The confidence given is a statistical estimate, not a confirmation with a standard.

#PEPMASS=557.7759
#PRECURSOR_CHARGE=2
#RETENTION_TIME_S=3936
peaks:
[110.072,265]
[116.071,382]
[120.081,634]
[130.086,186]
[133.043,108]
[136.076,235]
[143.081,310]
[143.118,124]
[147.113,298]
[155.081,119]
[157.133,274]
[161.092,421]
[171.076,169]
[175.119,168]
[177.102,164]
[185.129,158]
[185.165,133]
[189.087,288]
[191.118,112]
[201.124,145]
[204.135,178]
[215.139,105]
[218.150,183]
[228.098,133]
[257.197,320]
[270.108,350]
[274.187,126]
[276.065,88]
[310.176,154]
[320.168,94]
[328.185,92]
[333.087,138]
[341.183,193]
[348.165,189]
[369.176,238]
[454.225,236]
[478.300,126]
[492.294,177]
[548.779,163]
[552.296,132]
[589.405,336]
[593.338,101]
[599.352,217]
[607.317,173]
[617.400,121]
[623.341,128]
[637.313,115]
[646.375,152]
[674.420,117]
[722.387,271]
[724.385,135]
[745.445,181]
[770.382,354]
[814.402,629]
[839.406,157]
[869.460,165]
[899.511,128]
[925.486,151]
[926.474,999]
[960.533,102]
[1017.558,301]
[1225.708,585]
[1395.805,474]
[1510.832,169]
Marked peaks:
m/z 120.081: immonium F
m/z 130.086: y1-NH3
m/z 147.113: y1
m/z 161.092: a2
m/z 171.076: b2-H2O
m/z 189.087: b2
m/z 201.124: y2-NH3
m/z 218.150: y2
m/z 228.098: b3-H2O
m/z 478.300: y4
m/z 548.779: prec-H2O 2+
m/z 593.338: y5
m/z 926.474: y8
Putative IDs:
#1 STGFEN[+0.9840]FLAK - 98%
Mods: deamidation on N6 | Precursor mass error: +2.7 ppm | Protein match: 2-oxoglutarate dehydrogenase, mitochondrial (Ogdh2, Q95T35) | Position in protein: 279-288 | Measured neutral mass: 1113.537 Da

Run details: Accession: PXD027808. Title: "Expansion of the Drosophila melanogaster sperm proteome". The sample was obtained from Drosophila melanogaster. Experimental condition: strain: w1118; material: sperm from seminal vesicles; time: 7 days old; medium: cornmeal medium. Digestion: trypsin. Instrument | Q Exactive.